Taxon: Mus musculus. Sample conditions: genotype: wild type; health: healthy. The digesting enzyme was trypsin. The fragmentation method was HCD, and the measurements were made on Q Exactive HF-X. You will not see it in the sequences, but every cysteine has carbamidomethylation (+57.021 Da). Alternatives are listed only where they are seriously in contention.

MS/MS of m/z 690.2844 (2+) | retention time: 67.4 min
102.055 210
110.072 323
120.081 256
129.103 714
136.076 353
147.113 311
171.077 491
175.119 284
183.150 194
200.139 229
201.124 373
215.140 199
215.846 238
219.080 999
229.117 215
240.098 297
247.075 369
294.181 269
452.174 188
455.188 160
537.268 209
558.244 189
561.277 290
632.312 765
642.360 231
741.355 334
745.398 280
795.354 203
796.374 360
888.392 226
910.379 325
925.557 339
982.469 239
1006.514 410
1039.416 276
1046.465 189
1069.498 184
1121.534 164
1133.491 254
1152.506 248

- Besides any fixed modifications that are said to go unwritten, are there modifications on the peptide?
  Yes, report oxidation on M6.

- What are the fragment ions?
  {"147.11": "y1 +K", "294.18": "y2 +F", "537.27": "y4 +NE", "741.36": "y6 +GF", "888.39": "y7 +M(ox)", "1046.47": "y9 +GT", "1133.49": "y10 +S", "247.08": "b2 +DM", "129.10": "y1-H2O", "982.47": "y9-CH4SO", "1069.50": "y10-CH4SO", "558.24": "y10-H2O++", "219.08": "a2", "102.06": "immonium E", "120.08": "immonium F"}

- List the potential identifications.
  1) DMSGTM(ox)GFNEFK [0.99]
Another precursor seems to contribute: EVLEDFAEDGEK/2 at m/z 690.81, with b2 229.12, y7 795.35, y8 910.38, y9 1039.42, y10 1152.51